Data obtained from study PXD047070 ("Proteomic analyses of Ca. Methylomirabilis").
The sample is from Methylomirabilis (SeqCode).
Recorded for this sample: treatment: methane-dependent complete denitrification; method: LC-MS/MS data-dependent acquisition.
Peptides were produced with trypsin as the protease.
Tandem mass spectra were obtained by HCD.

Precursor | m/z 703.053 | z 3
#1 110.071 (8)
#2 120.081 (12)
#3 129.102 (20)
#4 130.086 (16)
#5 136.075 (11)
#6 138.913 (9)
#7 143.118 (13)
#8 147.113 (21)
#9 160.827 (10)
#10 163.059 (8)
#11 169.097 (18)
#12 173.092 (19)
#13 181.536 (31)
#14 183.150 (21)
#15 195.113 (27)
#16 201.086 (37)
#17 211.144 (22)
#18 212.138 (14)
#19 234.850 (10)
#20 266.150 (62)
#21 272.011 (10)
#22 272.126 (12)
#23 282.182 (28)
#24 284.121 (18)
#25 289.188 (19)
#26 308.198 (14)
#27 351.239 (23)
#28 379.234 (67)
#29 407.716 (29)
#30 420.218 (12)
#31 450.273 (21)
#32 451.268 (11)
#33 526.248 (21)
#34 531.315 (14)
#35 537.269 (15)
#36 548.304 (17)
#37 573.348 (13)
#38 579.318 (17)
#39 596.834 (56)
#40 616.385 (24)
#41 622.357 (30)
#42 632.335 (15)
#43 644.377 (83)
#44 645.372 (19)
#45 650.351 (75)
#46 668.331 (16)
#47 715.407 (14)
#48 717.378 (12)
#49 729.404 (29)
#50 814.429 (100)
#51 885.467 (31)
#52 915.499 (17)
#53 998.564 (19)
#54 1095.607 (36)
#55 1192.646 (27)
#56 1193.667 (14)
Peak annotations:
  129.102 y1-H2O
  130.086 y1-NH3
  147.113 y1
  169.097 int. AP
  173.092 a2
  183.150 int. LP-CO
  195.113 int. PP
  201.086 b2
  211.144 int. LP
  266.150 int. APP
  272.126 b3
  282.182 int. PAL
  289.188 y3
  308.198 int. LPP
  379.234 int. PPAL
  407.716 y8(2+)
  526.248 int. PGELE
  531.315 y5
  537.269 b6
  548.304 y11(2+)
  596.834 y12(2+)
  622.357 a7
  632.335 b7-H2O
  650.351 b7
  717.378 y7
  729.404 y15(2+)
  814.429 y8
  885.467 y9
  915.499 b10
  998.564 y10
  1095.607 y11
  1192.646 y12
Hits:
- AEAPPALPPAPPLAPGELEAAK: 99%
Mods: none
Formula: C97H155N23O29
Theoretical neutral mass: 2106.1361 Da
Bond coverage: 13 of 21
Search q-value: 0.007
Protein match: Nitrite reductase, cytochrome cd1 type (nirS, D5MIV5)
Residues: 25-46
Observed mass: 2106.137 Da
Cleavage: one end was not made by the enzyme